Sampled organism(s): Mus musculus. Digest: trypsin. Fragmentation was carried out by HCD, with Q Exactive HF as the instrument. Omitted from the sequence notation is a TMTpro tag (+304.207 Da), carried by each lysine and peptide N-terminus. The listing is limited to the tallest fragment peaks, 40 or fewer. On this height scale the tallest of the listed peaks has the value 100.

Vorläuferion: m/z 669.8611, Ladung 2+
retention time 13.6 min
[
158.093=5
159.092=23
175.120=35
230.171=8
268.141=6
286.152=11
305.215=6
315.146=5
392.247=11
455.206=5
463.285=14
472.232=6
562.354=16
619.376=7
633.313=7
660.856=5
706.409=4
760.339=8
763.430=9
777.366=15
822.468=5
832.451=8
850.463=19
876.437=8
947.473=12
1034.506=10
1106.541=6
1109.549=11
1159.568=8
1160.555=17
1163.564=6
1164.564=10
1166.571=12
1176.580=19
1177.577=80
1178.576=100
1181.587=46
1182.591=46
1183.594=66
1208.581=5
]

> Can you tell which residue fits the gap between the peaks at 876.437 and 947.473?
Here the gap is 71.036, a match for alanine (A) with its residue mass of 71.037.

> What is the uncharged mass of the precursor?
Applying (m/z − 1.00728) × 2 yields 1337.708 Da.

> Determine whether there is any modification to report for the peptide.
No.

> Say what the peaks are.
175.120 y1 +R | 633.313 y5 | 777.366 y7 +GS | 876.437 y8 +V | 947.473 y9 +A | 392.247 b1 +S | 463.285 b2 +A | 562.354 b3 +V | 619.376 b4 +G | 706.409 b5 +S | 763.430 b6 +G | 850.463 b7 +S | 158.093 y1-NH3 | 286.152 y2-NH3 | 472.232 y3-NH3 | 760.339 y7-NH3 | 832.451 b7-H2O | 822.468 a7 | 660.856 p-H2O 2+ | 159.092 immonium W | 305.215 intact tag

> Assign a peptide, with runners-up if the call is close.
SAVGSGSWQR, probability 0.99

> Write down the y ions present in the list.
y1, y5, y7, y8 and y9.

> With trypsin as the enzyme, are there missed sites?
None present.

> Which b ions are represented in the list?
b1, b2, b3, b4, b5, b6 and b7.